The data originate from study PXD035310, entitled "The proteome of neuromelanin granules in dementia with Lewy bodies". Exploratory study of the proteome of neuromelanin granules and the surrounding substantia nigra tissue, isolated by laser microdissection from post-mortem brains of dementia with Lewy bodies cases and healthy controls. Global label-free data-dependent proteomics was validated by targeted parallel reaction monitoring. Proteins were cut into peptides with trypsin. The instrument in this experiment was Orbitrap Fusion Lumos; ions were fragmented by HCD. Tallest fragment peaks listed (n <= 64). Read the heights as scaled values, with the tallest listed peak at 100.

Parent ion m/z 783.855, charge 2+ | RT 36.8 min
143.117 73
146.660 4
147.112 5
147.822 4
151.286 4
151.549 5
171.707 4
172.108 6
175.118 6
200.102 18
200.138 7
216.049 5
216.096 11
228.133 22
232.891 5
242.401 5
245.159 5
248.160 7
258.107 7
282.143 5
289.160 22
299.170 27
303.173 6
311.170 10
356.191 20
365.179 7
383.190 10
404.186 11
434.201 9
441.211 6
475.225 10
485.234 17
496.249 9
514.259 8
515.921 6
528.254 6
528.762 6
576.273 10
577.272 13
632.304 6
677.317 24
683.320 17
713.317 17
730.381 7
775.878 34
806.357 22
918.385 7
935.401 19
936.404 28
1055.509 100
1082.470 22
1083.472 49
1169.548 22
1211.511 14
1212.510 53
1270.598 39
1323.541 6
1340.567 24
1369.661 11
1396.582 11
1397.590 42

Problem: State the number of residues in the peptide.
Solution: Residue count: 13.

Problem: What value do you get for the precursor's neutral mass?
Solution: With 1.00728 as the proton mass, (m/z − 1.00728) × 2 = 1565.695 Da.

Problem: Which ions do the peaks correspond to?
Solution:
  175.12 y1
  289.16 y2
  404.19 y3
  475.23 y4
  576.27 y5
  677.32 y6
  806.36 y7
  935.40 y8
  1082.47 y9
  1211.51 y10
  1396.58 y12
  228.13 b2
  356.19 b3
  485.23 b4
  632.30 b5
  143.12 a1
  200.14 a2

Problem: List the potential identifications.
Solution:
1) (cam)-LGQEFEETTADNR (prob. 0.85)

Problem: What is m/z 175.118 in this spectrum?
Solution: The ion observed at m/z 175.118 is y1. It represents the last residue (R), charge 1+.